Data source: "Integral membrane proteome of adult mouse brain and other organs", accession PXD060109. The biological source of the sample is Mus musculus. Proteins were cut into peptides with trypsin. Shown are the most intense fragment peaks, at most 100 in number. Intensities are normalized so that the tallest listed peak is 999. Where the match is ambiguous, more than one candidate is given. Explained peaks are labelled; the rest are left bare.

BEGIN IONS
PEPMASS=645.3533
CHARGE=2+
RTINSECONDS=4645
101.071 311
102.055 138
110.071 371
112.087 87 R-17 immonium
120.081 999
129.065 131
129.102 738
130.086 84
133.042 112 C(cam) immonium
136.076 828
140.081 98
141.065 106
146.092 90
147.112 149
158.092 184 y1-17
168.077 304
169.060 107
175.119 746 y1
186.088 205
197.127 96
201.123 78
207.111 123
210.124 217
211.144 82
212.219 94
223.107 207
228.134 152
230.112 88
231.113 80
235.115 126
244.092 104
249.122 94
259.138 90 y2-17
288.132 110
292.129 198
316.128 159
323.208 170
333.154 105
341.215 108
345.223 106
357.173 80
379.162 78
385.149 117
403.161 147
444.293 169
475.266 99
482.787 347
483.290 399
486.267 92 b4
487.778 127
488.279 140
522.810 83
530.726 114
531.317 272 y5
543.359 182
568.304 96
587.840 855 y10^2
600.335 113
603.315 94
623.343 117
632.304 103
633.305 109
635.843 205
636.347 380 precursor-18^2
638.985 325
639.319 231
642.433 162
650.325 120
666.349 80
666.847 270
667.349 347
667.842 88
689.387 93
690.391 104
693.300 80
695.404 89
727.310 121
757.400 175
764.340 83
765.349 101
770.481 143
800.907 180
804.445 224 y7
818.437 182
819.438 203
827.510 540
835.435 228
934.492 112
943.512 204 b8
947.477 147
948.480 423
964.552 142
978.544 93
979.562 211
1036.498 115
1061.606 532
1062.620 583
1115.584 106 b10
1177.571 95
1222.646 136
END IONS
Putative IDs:
- DTLRC[Carbamidomethyl]LALATR - fairly confident
Mods: carbamidomethylation on C5
Calculated monoisotopic mass: 1288.6922 Da
Mass error: -0.1 ppm
Intensity explained: 17%
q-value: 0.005
Precursor neutral mass: 1288.692 Da
Further peaks fit a co-eluting peptide: QGFSYQC[Carbamidomethyl]PHGQVVVAVR [z=3] - b2 186.088 | b3 333.154 | y3 345.223 | y4 444.293 | y5 543.359 | y6 642.433 | y8 827.510